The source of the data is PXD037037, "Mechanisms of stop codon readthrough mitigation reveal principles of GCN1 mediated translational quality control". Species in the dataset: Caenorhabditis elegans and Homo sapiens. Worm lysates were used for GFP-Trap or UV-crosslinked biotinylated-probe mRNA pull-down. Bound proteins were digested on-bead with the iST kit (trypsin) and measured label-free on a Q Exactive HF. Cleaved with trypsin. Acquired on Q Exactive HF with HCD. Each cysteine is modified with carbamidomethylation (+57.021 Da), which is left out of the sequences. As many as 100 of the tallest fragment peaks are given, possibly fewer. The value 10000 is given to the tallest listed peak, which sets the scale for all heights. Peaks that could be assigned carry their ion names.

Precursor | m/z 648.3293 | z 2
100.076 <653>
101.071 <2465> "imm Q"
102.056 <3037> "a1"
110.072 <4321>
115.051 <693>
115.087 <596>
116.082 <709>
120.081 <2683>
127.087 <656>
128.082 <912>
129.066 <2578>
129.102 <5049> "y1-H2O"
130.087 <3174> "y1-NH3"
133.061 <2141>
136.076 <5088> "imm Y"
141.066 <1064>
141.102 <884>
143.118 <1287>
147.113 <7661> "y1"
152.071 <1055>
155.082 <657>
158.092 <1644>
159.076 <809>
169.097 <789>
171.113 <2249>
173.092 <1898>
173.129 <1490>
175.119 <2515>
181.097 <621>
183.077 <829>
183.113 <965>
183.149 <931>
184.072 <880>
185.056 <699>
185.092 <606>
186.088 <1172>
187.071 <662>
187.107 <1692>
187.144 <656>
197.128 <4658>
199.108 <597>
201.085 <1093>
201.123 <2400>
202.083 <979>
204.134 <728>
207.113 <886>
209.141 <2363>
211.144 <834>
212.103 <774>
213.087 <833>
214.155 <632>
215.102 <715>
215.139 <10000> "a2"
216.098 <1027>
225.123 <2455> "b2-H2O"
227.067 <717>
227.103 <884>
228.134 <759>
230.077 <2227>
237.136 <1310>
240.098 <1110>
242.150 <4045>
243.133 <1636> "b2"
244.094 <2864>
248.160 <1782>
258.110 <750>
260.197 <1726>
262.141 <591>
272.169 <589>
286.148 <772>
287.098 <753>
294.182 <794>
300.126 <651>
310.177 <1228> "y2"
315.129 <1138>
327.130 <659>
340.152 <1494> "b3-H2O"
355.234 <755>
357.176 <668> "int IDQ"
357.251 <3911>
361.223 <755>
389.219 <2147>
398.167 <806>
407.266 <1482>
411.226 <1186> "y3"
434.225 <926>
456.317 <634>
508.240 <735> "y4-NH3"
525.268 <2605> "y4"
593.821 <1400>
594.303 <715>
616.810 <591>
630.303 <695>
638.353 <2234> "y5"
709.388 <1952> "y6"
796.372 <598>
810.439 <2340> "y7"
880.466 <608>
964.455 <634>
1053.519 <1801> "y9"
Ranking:
* EIDQTAINTYK, near certain
Formula: C56H90N14O21
Monoisotopic mass: 1294.6405 Da
Precursor mass error: +2.7 ppm
Explained intensity: 36%
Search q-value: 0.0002
Protein: VWFA domain-containing protein (kola-1, Q8IFX6)
Species: Caenorhabditis elegans